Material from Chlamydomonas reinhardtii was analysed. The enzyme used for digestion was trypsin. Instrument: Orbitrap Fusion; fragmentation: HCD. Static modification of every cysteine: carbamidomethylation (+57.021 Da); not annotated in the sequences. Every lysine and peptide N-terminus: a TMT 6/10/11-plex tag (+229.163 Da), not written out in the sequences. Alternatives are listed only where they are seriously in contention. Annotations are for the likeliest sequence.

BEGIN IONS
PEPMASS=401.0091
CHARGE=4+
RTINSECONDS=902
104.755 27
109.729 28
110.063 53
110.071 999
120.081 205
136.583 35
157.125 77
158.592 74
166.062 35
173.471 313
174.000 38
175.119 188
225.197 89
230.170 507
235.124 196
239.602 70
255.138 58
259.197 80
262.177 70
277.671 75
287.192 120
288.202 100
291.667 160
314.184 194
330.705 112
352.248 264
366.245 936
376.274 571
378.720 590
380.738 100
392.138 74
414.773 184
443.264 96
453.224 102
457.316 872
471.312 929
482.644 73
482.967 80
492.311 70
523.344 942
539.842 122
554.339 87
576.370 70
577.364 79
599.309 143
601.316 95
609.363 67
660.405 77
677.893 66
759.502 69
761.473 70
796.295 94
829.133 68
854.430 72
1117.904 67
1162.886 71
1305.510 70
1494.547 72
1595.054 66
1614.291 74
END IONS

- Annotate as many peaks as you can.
  376.274: y1
523.344: y2
262.177: y2++
660.405: y3
330.705: y3++
366.245: b3++
414.773: b4++
471.312: b5++
539.842: b6++
110.071: Imm-H
120.081: Imm-F
230.170: whole tag

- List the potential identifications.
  {"SGKPLHFK": "95%"}

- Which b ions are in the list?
  b3, b4, b5 and b6.

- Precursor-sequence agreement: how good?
  Calculation gives m/z 401.0090, hence an error of +0.2 ppm.

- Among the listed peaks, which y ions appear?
  y1, y2 and y3.